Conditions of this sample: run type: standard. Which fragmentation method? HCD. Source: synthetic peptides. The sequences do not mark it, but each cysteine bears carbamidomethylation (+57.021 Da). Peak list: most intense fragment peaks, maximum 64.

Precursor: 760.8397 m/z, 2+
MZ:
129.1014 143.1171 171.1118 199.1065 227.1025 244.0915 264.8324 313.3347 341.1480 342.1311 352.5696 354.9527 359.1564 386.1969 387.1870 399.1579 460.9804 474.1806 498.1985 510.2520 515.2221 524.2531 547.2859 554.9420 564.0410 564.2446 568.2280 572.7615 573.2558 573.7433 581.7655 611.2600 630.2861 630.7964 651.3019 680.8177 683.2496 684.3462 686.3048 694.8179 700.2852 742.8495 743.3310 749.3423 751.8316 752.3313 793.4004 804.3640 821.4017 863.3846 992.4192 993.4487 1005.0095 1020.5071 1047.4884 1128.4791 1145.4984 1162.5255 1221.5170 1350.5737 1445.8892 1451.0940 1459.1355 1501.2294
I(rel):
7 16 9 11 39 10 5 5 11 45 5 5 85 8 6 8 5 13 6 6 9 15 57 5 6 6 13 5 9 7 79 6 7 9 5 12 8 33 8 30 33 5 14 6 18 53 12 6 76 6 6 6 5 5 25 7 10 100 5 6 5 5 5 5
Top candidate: GIENNRHPEDPEN
Confidence in the match: 0.99
Not ruled out: none
PTMs: none; Chemical formula: C61H93N21O25; Calculated monoisotopic mass: 1519.6651 Da; Intensity explained: 75%; Order taken from the database: G1-I2, P8-E9
Ions assigned:
ion	m/z
a_2	143.12
b_2	171.11
int(PE-CO)	199.11
int(PE)	227.10
y_2-H2O	244.09
y_3-H2O	341.15
y_3-NH3	342.13
y_3	359.16
y_4	474.18
b_9²⁺	524.25
int(PEDPE)	568.23
b_10-H2O²⁺	572.76
b_10-NH3²⁺	573.26
b_10²⁺	581.77
y_10²⁺	611.26
b_11²⁺	630.29
y_6-NH3	683.25
b_6	684.35
b_12-NH3²⁺	686.30
b_12²⁺	694.82
y_6	700.29
p-H2O²⁺	751.83
p-NH3²⁺	752.33
b_7-NH3	804.36
b_7	821.40
y_8	993.45
b_9	1047.49
b_10-NH3	1145.50
b_10	1162.53
y_10	1221.52
y_11	1350.57